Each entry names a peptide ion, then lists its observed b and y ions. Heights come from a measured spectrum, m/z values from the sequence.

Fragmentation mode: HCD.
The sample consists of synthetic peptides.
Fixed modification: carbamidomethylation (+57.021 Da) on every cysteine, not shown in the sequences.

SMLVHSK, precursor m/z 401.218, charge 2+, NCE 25
m/z: 147.11; rel: 2; ann: y1
m/z: 219.08; rel: 33; ann: b2
m/z: 234.14; rel: 9; ann: y2
m/z: 292.18; rel: 8; ann: y5++
m/z: 332.16; rel: 7; ann: b3
m/z: 357.70; rel: 12; ann: y6++
m/z: 371.20; rel: 23; ann: y3
m/z: 470.27; rel: 31; ann: y4
m/z: 568.29; rel: 2; ann: b5
m/z: 583.36; rel: 100; ann: y5
m/z: 655.32; rel: 1; ann: b6
m/z: 714.40; rel: 6; ann: y6

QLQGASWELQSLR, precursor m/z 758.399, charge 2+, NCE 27
m/z: 175.12; rel: 9; ann: y1
m/z: 242.15; rel: 29; ann: b2
m/z: 288.20; rel: 6; ann: y2
m/z: 370.21; rel: 15; ann: b3
m/z: 375.24; rel: 24; ann: y3
m/z: 427.23; rel: 2; ann: b4
m/z: 466.25; rel: 2; ann: y7++
m/z: 498.27; rel: 5; ann: b5
m/z: 503.29; rel: 19; ann: y4
m/z: 616.38; rel: 28; ann: y5
m/z: 637.83; rel: 12; ann: y11++
m/z: 745.42; rel: 38; ann: y6
m/z: 931.50; rel: 50; ann: y7
m/z: 1018.53; rel: 97; ann: y8
m/z: 1089.57; rel: 25; ann: y9
m/z: 1146.59; rel: 100; ann: y10
m/z: 1274.65; rel: 70; ann: y11
m/z: 1387.73; rel: 5; ann: y12

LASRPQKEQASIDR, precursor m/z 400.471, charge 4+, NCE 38
m/z: 175.12; rel: 100; ann: y1
m/z: 185.13; rel: 6; ann: b2
m/z: 202.12; rel: 3; ann: y3++
m/z: 290.15; rel: 30; ann: y2
m/z: 391.21; rel: 6; ann: y10+++
m/z: 403.23; rel: 28; ann: y3
m/z: 443.24; rel: 3; ann: y11+++
m/z: 472.25; rel: 6; ann: y12+++
m/z: 473.75; rel: 2; ann: y8++
m/z: 490.26; rel: 98; ann: y4
m/z: 495.93; rel: 9; ann: y13+++
m/z: 561.30; rel: 96; ann: y5
m/z: 586.31; rel: 4; ann: y10++
m/z: 689.36; rel: 47; ann: y6
m/z: 707.87; rel: 7; ann: y12++
m/z: 818.40; rel: 24; ann: y7
m/z: 946.50; rel: 6; ann: y8
m/z: 1171.61; rel: 2; ann: y10

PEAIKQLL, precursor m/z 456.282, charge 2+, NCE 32
m/z: 132.10; rel: 39; ann: y1
m/z: 227.10; rel: 100; ann: b2
m/z: 245.19; rel: 33; ann: y2
m/z: 298.14; rel: 96; ann: b3
m/z: 334.19; rel: 16; ann: b6++
m/z: 373.24; rel: 9; ann: y3
m/z: 390.73; rel: 28; ann: b7++
m/z: 411.22; rel: 58; ann: b4
m/z: 501.34; rel: 48; ann: y4
m/z: 539.32; rel: 34; ann: b5
m/z: 614.42; rel: 15; ann: y5
m/z: 667.38; rel: 24; ann: b6
m/z: 685.46; rel: 23; ann: y6
m/z: 780.46; rel: 11; ann: b7
m/z: 814.50; rel: 24; ann: y7

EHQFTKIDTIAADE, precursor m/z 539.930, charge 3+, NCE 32
m/z: 148.06; rel: 100; ann: y1
m/z: 198.09; rel: 3; ann: b3++
m/z: 263.09; rel: 78; ann: y2
m/z: 267.11; rel: 51; ann: b2
m/z: 334.12; rel: 5; ann: y3
m/z: 395.17; rel: 26; ann: b3
m/z: 500.25; rel: 18; ann: b8++
m/z: 550.77; rel: 19; ann: b9++
m/z: 607.31; rel: 4; ann: b10++
m/z: 642.83; rel: 13; ann: b11++
m/z: 643.28; rel: 9; ann: b5
m/z: 678.35; rel: 12; ann: b12++
m/z: 735.86; rel: 7; ann: b13++
m/z: 884.46; rel: 6; ann: b7
m/z: 999.49; rel: 6; ann: b8

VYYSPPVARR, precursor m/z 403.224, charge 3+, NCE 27
m/z: 175.12; rel: 4; ann: y1
m/z: 263.14; rel: 8; ann: b2
m/z: 299.69; rel: 4; ann: y5++
m/z: 348.22; rel: 40; ann: y6++
m/z: 391.74; rel: 29; ann: y7++
m/z: 473.27; rel: 100; ann: y8++
m/z: 554.80; rel: 54; ann: y9++
m/z: 598.38; rel: 7; ann: y5
m/z: 695.43; rel: 5; ann: y6
m/z: 782.46; rel: 2; ann: y7

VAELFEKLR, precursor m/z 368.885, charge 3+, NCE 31
m/z: 171.11; rel: 8; ann: b2
m/z: 175.12; rel: 23; ann: y1
m/z: 288.20; rel: 14; ann: y2
m/z: 346.71; rel: 24; ann: y5++
m/z: 403.25; rel: 21; ann: y6++
m/z: 416.30; rel: 39; ann: y3
m/z: 467.77; rel: 4; ann: y7++
m/z: 503.29; rel: 11; ann: y8++
m/z: 545.34; rel: 59; ann: y4
m/z: 692.41; rel: 100; ann: y5
m/z: 805.49; rel: 50; ann: y6
m/z: 934.54; rel: 5; ann: y7

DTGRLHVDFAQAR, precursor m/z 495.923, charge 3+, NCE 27
m/z: 175.12; rel: 6; ann: y1
m/z: 217.08; rel: 6; ann: b2
m/z: 246.16; rel: 4; ann: y2
m/z: 296.66; rel: 5; ann: y5++
m/z: 340.68; rel: 81; ann: b6++
m/z: 374.21; rel: 13; ann: y3
m/z: 390.21; rel: 34; ann: b7++
m/z: 403.71; rel: 7; ann: y7++
m/z: 430.20; rel: 4; ann: b4
m/z: 445.25; rel: 32; ann: y4
m/z: 447.73; rel: 81; ann: b8++
m/z: 472.24; rel: 8; ann: y8++
m/z: 521.26; rel: 13; ann: b9++
m/z: 528.78; rel: 2; ann: y9++
m/z: 543.29; rel: 10; ann: b5
m/z: 556.78; rel: 8; ann: b10++
m/z: 592.32; rel: 60; ann: y5
m/z: 606.83; rel: 1; ann: y10++
m/z: 620.81; rel: 4; ann: b11++
m/z: 635.34; rel: 36; ann: y11++
m/z: 656.33; rel: 2; ann: b12++
m/z: 680.35; rel: 59; ann: b6
m/z: 685.87; rel: 3; ann: y12++
m/z: 707.35; rel: 100; ann: y6
m/z: 779.42; rel: 1; ann: b7
m/z: 806.42; rel: 27; ann: y7
m/z: 894.44; rel: 3; ann: b8

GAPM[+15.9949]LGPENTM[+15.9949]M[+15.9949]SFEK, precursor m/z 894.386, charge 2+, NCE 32
m/z: 147.11; rel: 20; ann: y1
m/z: 226.12; rel: 21; ann: b3
m/z: 276.16; rel: 18; ann: y2
m/z: 373.15; rel: 34; ann: b4
m/z: 423.22; rel: 15; ann: y3
m/z: 486.24; rel: 25; ann: b5
m/z: 510.26; rel: 20; ann: y4
m/z: 543.26; rel: 21; ann: b6
m/z: 623.26; rel: 15; ann: y10++
m/z: 651.77; rel: 11; ann: y11++
m/z: 657.29; rel: 13; ann: y5
m/z: 708.31; rel: 11; ann: y12++
m/z: 781.83; rel: 7; ann: y13++
m/z: 804.33; rel: 11; ann: y6
m/z: 830.36; rel: 100; ann: y14++
m/z: 905.37; rel: 11; ann: y7
m/z: 1019.42; rel: 16; ann: y8
m/z: 1245.51; rel: 59; ann: y10
m/z: 1302.53; rel: 87; ann: y11
m/z: 1415.62; rel: 38; ann: y12
m/z: 1562.65; rel: 5; ann: y13

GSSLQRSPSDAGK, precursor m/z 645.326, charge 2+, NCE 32
m/z: 147.11; rel: 33; ann: y1
m/z: 204.13; rel: 43; ann: y2
m/z: 275.17; rel: 67; ann: y3
m/z: 473.24; rel: 10; ann: y9++
m/z: 573.30; rel: 14; ann: y11++
m/z: 574.28; rel: 10; ann: y6
m/z: 629.34; rel: 10; ann: b6
m/z: 661.32; rel: 10; ann: y7
m/z: 716.37; rel: 10; ann: b7
m/z: 817.42; rel: 10; ann: y8
m/z: 900.45; rel: 5; ann: b9
m/z: 945.47; rel: 14; ann: y9
m/z: 1015.48; rel: 100; ann: b10
m/z: 1086.52; rel: 29; ann: b11
m/z: 1143.54; rel: 24; ann: b12

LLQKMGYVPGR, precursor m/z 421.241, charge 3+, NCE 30
m/z: 165.10; rel: 17; ann: y3++
m/z: 175.12; rel: 20; ann: y1
m/z: 227.18; rel: 9; ann: b2
m/z: 232.14; rel: 9; ann: y2
m/z: 329.19; rel: 100; ann: y3
m/z: 355.23; rel: 3; ann: b3
m/z: 428.26; rel: 14; ann: y4
m/z: 454.24; rel: 13; ann: y8++
m/z: 518.27; rel: 4; ann: y9++
m/z: 574.82; rel: 4; ann: y10++
m/z: 591.32; rel: 5; ann: y5
m/z: 648.35; rel: 35; ann: y6
m/z: 671.39; rel: 3; ann: b6
m/z: 779.39; rel: 46; ann: y7
m/z: 834.45; rel: 8; ann: b7
m/z: 907.48; rel: 10; ann: y8

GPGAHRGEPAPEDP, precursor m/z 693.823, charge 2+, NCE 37
m/z: 116.07; rel: 55; ann: y1
m/z: 155.08; rel: 23; ann: b2
m/z: 212.10; rel: 12; ann: b3
m/z: 231.10; rel: 61; ann: y2
m/z: 360.14; rel: 18; ann: y3
m/z: 381.69; rel: 34; ann: b8++
m/z: 430.21; rel: 24; ann: b9++
m/z: 457.19; rel: 41; ann: y4
m/z: 465.73; rel: 55; ann: b10++
m/z: 514.26; rel: 23; ann: b11++
m/z: 576.30; rel: 16; ann: b6
m/z: 636.29; rel: 28; ann: b13++
m/z: 762.36; rel: 70; ann: b8
m/z: 930.45; rel: 100; ann: b10
m/z: 1156.55; rel: 16; ann: b12

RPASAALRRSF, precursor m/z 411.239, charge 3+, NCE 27
m/z: 166.09; rel: 5; ann: y1
m/z: 242.14; rel: 1; ann: b5++
m/z: 253.12; rel: 3; ann: y2
m/z: 254.16; rel: 2; ann: b2
m/z: 277.66; rel: 3; ann: b6++
m/z: 325.20; rel: 4; ann: b3
m/z: 339.71; rel: 1; ann: y5++
m/z: 409.22; rel: 3; ann: y3
m/z: 410.74; rel: 11; ann: y7++
m/z: 412.23; rel: 16; ann: b4
m/z: 454.26; rel: 2; ann: y8++
m/z: 483.27; rel: 28; ann: b5
m/z: 489.78; rel: 7; ann: y9++
m/z: 490.30; rel: 5; ann: b9++
m/z: 533.82; rel: 2; ann: b10++
m/z: 538.30; rel: 100; ann: y10++
m/z: 554.30; rel: 17; ann: b6